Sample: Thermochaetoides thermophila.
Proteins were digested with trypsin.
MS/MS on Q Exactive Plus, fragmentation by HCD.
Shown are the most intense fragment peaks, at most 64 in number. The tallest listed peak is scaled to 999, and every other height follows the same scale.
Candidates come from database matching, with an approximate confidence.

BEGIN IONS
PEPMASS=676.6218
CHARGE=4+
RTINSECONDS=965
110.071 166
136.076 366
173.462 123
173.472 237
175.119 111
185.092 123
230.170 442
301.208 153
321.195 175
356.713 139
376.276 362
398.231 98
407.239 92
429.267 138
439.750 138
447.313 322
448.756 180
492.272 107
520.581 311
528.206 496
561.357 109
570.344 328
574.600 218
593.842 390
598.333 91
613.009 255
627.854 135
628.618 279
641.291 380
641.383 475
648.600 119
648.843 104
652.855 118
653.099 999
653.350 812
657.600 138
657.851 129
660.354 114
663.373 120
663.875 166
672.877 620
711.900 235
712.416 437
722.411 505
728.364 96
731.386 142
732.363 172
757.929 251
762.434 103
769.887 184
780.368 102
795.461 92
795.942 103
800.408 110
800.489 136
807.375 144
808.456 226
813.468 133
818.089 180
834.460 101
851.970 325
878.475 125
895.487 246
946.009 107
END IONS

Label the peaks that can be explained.
y1 (175.12), cleaved tag (230.17), b1 (301.21), b4 (570.34), y9(2+) (593.84), b5 (641.38), y11-H2O(2+) (663.88), y11(2+) (672.88), b6 (712.42), y12(2+) (722.41), y7 (732.36), y13(2+) (757.93), b7-H2O (795.46), y14(2+) (808.46), b7 (813.47), y15(2+) (851.97), y16(2+) (895.49), y17(2+) (946.01)

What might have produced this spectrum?
[TMT6plex]-APTAAATTSSTAVGTPK[TMT6plex]PAQSSSR
Confidence: confident